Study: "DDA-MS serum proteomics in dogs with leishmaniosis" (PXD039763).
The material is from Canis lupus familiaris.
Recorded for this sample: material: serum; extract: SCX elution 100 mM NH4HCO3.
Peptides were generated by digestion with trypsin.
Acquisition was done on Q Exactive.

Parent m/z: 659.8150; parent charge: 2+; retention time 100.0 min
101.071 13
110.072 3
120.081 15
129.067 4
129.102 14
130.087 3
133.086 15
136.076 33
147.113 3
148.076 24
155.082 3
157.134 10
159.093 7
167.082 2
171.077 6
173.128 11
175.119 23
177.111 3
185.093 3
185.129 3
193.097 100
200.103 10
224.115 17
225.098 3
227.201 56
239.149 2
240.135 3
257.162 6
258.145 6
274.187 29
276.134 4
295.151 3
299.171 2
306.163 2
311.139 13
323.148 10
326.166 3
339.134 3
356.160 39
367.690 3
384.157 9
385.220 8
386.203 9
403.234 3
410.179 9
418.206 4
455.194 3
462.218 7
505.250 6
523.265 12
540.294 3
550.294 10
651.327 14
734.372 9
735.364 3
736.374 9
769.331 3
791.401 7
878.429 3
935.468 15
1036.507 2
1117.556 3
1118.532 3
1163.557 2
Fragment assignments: 147.113 [y1], 403.234 [y3], 550.294 [y4], 736.374 [y5], 935.468 [y7], 384.157 [b2], 455.194 [b3], 769.331 [b5], 129.102 [y1-H2O], 130.087 [y1-NH3], 257.162 [y2-H2O], 258.145 [y2-NH3], 385.220 [y3-H2O], 386.203 [y3-NH3], 193.097 [a1], 356.160 [a2], 200.103 [int(AQ)], 276.134 [int(FQ)], 101.071 [imm(Q)], 120.081 [imm(F)], 136.076 [imm(Y)], 159.093 [imm(W)]
Possible sequences:
- (+57.02)-YYAQWFQQK	leaning
Neutral mass: 1317.615 Da